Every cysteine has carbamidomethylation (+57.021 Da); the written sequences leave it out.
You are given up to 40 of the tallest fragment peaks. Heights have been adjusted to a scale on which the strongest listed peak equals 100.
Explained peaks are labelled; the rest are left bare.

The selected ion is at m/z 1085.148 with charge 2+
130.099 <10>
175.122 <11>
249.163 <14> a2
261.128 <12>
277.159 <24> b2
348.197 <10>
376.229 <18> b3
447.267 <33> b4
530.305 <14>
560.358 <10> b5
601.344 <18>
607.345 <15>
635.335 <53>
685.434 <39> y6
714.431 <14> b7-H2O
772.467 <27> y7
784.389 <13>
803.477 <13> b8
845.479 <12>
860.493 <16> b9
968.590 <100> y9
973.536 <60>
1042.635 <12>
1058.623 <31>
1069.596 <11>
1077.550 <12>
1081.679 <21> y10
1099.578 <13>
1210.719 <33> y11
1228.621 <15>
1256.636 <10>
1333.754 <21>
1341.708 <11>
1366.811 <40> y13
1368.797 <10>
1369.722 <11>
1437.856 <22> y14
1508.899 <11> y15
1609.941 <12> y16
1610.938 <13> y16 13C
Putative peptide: YIVALTAAGVEIPVSPLNLTK
Reliability: confident, 99%
Next best: n/a
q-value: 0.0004
Protein: Mechanosensitive ion channel family protein (CKN69_12850, A0A2R8A1Q8)
Residues: 278-298
Protein's organism: Carnobacterium divergens
Measured neutral mass: 2168.281 Da
Residues whose order the peaks leave open: Y1-I2, P13-V14, P16-K21

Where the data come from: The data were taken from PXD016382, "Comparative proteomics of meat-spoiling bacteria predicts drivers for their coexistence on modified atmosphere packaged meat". The sample: material: bacterial cells; medium: meat simulation medium; time: exponential growth phase. Protease used: trypsin. Mass spectrometer Q Exactive HF-X, fragmentation HCD.